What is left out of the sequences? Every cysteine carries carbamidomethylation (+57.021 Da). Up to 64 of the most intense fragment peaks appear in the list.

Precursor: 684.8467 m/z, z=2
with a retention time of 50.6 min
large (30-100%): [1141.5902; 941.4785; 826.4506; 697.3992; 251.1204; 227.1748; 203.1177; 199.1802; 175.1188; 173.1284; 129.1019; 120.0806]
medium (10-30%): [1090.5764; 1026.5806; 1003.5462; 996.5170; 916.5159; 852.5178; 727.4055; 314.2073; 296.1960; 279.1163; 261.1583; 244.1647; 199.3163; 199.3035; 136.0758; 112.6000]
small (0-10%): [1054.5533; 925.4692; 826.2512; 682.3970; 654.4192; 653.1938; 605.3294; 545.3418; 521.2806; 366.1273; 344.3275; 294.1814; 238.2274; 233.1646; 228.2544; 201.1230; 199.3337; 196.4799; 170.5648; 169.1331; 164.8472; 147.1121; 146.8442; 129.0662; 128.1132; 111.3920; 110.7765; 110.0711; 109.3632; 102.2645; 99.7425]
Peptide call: FMSSPTLLTM[Oxidation]PK
Conf.: 99%
Modifications: oxidation on M10; Molecular formula: C61H101N13O18S2; Matched intensity: 31%; Bond coverage: 6 of 11; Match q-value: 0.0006; Measured neutral mass: 1367.679 Da; Stretches of unproven order: F1-M2, P5-L7, L8-M10
Labelled peaks:
147.11 → y1
244.16 → y2
605.33 → y5
916.52 → y8
1003.55 → y9
1090.58 → y10
279.12 → b2
129.10 → y1-H2O
654.42 → y6-CH4SO
852.52 → y8-CH4SO
1026.58 → y10-CH4SO
251.12 → a2
120.08 → imm. F

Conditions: The sample comes from Schistosoma mansoni. Reanalysis of shotgun proteomics data from dissected esophageal fragments of adult Schistosoma mansoni worms, aimed at characterising esophageal gland proteins (such as MEG proteins) as potential vaccine antigens. The original design compared esophageal fragments with the posterior male body as a reference proteome. Recorded for this sample: material: esophageal fragment of adult worm; time: adult, 45 days after mouse infection. Protease for the digest: trypsin. Spectra from Q Exactive HF.